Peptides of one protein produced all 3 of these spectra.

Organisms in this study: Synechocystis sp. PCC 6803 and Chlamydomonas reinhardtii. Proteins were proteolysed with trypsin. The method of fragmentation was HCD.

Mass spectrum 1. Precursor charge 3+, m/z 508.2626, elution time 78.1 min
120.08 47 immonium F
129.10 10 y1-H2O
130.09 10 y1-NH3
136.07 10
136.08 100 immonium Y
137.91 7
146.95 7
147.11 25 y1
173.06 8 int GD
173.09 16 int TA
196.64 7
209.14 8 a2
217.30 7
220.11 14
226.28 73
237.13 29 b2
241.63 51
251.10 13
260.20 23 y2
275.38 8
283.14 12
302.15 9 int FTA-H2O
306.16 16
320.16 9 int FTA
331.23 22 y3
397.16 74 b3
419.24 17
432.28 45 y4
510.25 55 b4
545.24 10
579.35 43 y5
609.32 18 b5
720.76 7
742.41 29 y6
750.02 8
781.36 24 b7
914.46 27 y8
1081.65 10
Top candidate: VHC[+57.0215]LVGDYFTALK
Match confidence: near certain

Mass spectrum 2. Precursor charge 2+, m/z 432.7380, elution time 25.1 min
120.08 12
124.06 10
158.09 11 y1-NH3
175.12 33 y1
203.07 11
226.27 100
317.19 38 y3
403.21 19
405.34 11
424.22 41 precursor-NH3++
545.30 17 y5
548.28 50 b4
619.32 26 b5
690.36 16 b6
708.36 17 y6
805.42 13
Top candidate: RYLDAAR
Match confidence: near certain

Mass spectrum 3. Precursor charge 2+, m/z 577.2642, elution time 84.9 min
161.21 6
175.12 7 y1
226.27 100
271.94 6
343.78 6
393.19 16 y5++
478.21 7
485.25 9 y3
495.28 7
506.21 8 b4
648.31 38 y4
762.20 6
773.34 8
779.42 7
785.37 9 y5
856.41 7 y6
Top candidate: [-17.0265]-QWAHYFYR
Match confidence: near certain

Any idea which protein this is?
Eukaryotic translation initiation factor 3 subunit L (CHLRE_17g697450v5, A0A2K3CNQ0, Chlamydomonas reinhardtii).

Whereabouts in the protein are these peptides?
QWAHYFYR (16-23), VHCLVGDYFTALK (218-230), RYLDAAR (268-274).

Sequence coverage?
Coverage: 28 of 530 residues, 5%.